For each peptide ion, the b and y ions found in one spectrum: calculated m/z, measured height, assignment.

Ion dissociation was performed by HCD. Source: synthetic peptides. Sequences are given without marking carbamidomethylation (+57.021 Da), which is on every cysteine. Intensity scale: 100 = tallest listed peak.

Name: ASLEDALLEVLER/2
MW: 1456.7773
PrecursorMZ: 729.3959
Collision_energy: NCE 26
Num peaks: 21
159.076 4 b2
175.119 7 y1
272.160 8 b3
304.162 6 y2
401.203 26 b4
417.246 14 y3
516.230 4 b5
516.314 14 y4
587.267 10 b6
593.819 37 y10++
645.357 29 y5
650.361 26 y11++
693.877 3 y12++
700.351 8 b7
758.441 46 y6
813.435 2 b8
871.525 59 y7
942.562 11 y8
1057.589 100 y9
1186.631 42 y10
1299.715 4 y11

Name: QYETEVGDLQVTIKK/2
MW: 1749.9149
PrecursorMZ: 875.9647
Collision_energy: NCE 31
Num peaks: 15
147.113 16 y1
275.208 24 y2
292.129 22 b2
388.292 5 y3
421.172 17 b3
489.340 26 y4
522.219 5 b4
588.408 5 y5
829.551 22 y7
944.578 7 y8
1001.599 100 y9
1100.667 47 y10
1229.710 25 y11
1330.758 24 y12
1459.800 20 y13

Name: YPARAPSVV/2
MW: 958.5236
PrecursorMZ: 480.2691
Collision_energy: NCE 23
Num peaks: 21
118.086 25 y1
217.155 10 y2
261.123 8 b2
280.153 1 b5++
304.187 1 y3
328.679 2 b6++
332.160 1 b3
350.211 1 y7++
372.195 10 b7++
398.737 100 y8++
401.239 5 y4
421.730 49 b8++
472.277 4 y5
488.262 3 b4
559.299 8 b5
628.378 3 y6
656.352 1 b6
699.415 30 y7
743.383 27 b7
796.468 25 y8
842.452 43 b8